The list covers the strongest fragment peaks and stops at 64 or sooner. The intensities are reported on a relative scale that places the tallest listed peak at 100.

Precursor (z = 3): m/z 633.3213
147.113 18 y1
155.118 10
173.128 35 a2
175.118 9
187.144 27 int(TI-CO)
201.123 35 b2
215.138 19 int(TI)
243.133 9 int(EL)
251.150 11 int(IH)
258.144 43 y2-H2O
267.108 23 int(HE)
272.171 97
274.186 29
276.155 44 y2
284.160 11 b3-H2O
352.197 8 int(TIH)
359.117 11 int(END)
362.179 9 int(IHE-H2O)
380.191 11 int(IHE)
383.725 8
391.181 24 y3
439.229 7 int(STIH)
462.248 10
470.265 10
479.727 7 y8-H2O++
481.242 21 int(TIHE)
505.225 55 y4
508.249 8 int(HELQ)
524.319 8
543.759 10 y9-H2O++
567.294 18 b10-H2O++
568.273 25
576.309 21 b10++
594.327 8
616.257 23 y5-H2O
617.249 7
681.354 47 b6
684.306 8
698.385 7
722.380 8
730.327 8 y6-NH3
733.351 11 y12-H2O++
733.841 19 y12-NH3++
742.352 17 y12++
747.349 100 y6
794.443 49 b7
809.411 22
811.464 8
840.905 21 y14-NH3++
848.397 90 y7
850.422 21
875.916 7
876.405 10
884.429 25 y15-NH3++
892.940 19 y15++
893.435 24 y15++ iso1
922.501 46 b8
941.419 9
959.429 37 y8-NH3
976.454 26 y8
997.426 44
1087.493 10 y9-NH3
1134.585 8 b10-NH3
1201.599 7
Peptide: LSTIHELQQTLENDEK (confidence 99%)
Modifications: none | Elemental formula: C80H132N22O31 | Precursor mass error: -0.4 ppm | Matched intensity: 74% | Source protein: THO complex subunit 7 (THOC7, Q6I9Y2) | Species: Homo sapiens | Precursor neutral mass: 1896.942 Da | Stretches of unproven order: T3-I4, H5-E6, L11-E12

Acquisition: Sample: Homo sapiens. The sample: strain: K562; treatment: none (nuclear proteome); extract: nuclear extract, FASP digest; method: label-free, SAX fractionation; fraction: SAX pH 4. Method used for fragmentation: HCD.